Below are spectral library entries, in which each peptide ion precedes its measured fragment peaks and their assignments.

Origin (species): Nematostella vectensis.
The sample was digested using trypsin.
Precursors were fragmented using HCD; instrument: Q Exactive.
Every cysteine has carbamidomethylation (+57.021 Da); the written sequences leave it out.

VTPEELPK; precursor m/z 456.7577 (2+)
1) [70.066,83] P immonium
2) [72.082,98] V immonium
3) [74.061,11] T immonium
4) [84.045,15] E-H2O immonium
5) [84.082,27] K-NH3 immonium
6) [86.097,100] L/I immonium
7) [90.056,3]
8) [97.719,3]
9) [97.725,16]
10) [101.072,4]
11) [102.056,12] E immonium
12) [104.053,10]
13) [110.072,28]
14) [120.082,26]
15) [128.107,22]
16) [129.103,32] y1-H2O
17) [130.050,9]
18) [136.076,21]
19) [138.092,4]
20) [147.113,10] y1
21) [148.061,10]
22) [155.082,4]
23) [156.077,3]
24) [157.098,9]
25) [166.087,9]
26) [169.134,4]
27) [170.061,3]
28) [173.129,45] a2
29) [175.119,9]
30) [185.093,10]
31) [185.166,5]
32) [195.113,3]
33) [197.128,3]
34) [199.108,3] int TP
35) [201.124,32] b2
36) [203.140,9]
37) [209.104,23]
38) [211.145,3] int LP
39) [212.140,4]
40) [216.098,5]
41) [226.155,4] y2-H2O
42) [227.103,8] int PE
43) [229.156,4]
44) [230.114,4]
45) [244.166,23] y2
46) [267.134,4]
47) [308.701,3]
48) [341.180,9]
49) [356.148,15] int PEE
50) [356.699,66] y6(2+)
51) [357.245,3]
52) [407.224,4] y7(2+)
53) [469.233,17] int PEEL
54) [472.218,9]
55) [473.284,11]
56) [486.295,5] y4
57) [497.192,4]
58) [596.263,14]
59) [615.334,11] y5
60) [629.377,24]
61) [709.348,9]
62) [712.389,46] y6
63) [713.384,12]
64) [728.439,11]
Probability: 0.99

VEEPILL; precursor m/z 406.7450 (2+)
1) [61.871,2]
2) [64.854,34]
3) [70.066,9] P immonium
4) [72.082,16] V immonium
5) [84.045,3] E-H2O immonium
6) [86.092,4]
7) [86.097,100] L/I immonium
8) [97.720,2]
9) [97.726,6]
10) [120.081,10]
11) [130.050,2]
12) [132.102,27] y1
13) [152.526,1]
14) [156.078,2]
15) [157.754,2]
16) [183.149,11] int PI-CO
17) [201.123,3] a2
18) [207.976,4]
19) [211.145,10] int PI
20) [214.844,2]
21) [229.119,9] b2
22) [245.187,8] y2
23) [255.891,2]
24) [270.656,2]
25) [324.228,3] int PIL
26) [356.147,3] int EEP
27) [358.162,3] b3
28) [426.224,2]
29) [455.213,4] b4
30) [551.920,2]
31) [554.309,2]
32) [568.303,3] b5
33) [822.127,2]
Probability: 0.95

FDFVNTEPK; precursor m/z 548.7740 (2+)
1) [84.045,2] E-H2O immonium
2) [84.082,10] K-NH3 immonium
3) [85.040,1]
4) [86.097,27]
5) [87.056,2] N immonium
6) [88.040,4] D immonium
7) [97.722,4]
8) [101.072,3]
9) [102.056,5] E immonium
10) [103.055,2]
11) [104.053,4]
12) [110.072,5]
13) [120.081,100] F immonium
14) [128.107,2]
15) [129.103,13] y1-H2O
16) [130.066,2]
17) [130.087,4] y1-NH3
18) [136.076,14]
19) [147.113,7] y1
20) [159.092,4]
21) [173.129,4]
22) [175.089,2]
23) [175.119,4]
24) [185.129,3]
25) [186.124,2]
26) [187.108,2]
27) [187.144,1]
28) [191.119,6]
29) [200.141,2]
30) [201.124,5]
31) [211.145,2]
32) [215.139,2]
33) [216.099,3] int NT
34) [217.098,12]
35) [219.150,6]
36) [221.129,6]
37) [226.155,1] y2-H2O
38) [228.134,4]
39) [233.093,2]
40) [235.108,16] a2
41) [244.166,22] y2
42) [249.124,2]
43) [249.162,1]
44) [251.104,23]
45) [263.104,20] b2
46) [279.098,4]
47) [315.169,1] int VNT
48) [316.169,6]
49) [355.198,4] y3-H2O
50) [374.241,3]
51) [410.173,1] b3
52) [463.237,1]
53) [474.257,1] y4
54) [489.267,4]
55) [571.276,2] y5-NH3
56) [588.302,15] y5
57) [602.353,4]
58) [607.813,1]
59) [687.370,10] y6
60) [716.393,4]
61) [817.442,9]
62) [834.436,15] y7
63) [894.440,1]
64) [949.457,8] y8
Probability: 0.99

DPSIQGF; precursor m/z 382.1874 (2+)
1) [54.203,1]
2) [56.336,1]
3) [60.045,2] S immonium
4) [69.071,2]
5) [70.066,15] P immonium
6) [72.082,6]
7) [77.830,1]
8) [84.045,16] Q-NH3 immonium
9) [84.082,2]
10) [86.097,38] L/I immonium
11) [86.102,2]
12) [88.040,2] a1
13) [95.449,1]
14) [97.723,8]
15) [101.072,7] Q immonium
16) [103.055,2]
17) [110.072,8]
18) [120.081,100] F immonium
19) [129.103,5]
20) [132.102,2]
21) [136.076,2]
22) [157.062,1]
23) [166.087,46] y1
24) [167.080,2]
25) [167.093,1]
26) [173.130,5] int SI-CO
27) [175.533,1]
28) [177.103,14]
29) [185.092,12] a2
30) [185.128,1]
31) [186.125,2]
32) [194.824,1]
33) [195.077,2] b2-H2O
34) [199.181,3]
35) [201.124,5] int SI
36) [205.097,1] y2-H2O
37) [213.088,6] b2
38) [217.635,2]
39) [223.108,18] y2
40) [227.068,1]
41) [242.127,1]
42) [242.150,1] int IQ
43) [244.168,2]
44) [260.299,1]
45) [264.101,5]
46) [282.109,21] b3-H2O
47) [300.121,12] b3
48) [312.151,1]
49) [333.161,2]
50) [364.179,1]
51) [367.198,1]
52) [377.183,2]
53) [395.194,7] b4-H2O
54) [413.205,5] b4
55) [430.228,2]
56) [537.277,1]
57) [541.271,1]
58) [632.949,1]
Probability: 0.95

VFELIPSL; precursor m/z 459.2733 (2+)
1) [70.066,71] P immonium
2) [72.082,26] V immonium
3) [74.993,5]
4) [77.027,5]
5) [86.097,100] L/I immonium
6) [89.061,6]
7) [97.723,52]
8) [120.082,45] F immonium
9) [132.103,31] y1
10) [157.097,11] int PS-CO
11) [185.094,11] int PS
12) [218.482,9]
13) [218.502,7]
14) [219.133,9] y2
15) [219.151,10] a2
16) [247.144,10] b2
17) [249.277,5]
18) [298.177,10] y3-H2O
19) [316.188,38] y3
20) [376.188,28] b3
21) [390.204,12] int FEL
22) [489.268,7] b4
23) [674.373,6]
24) [719.656,6]
25) [747.749,7]
Probability: 0.99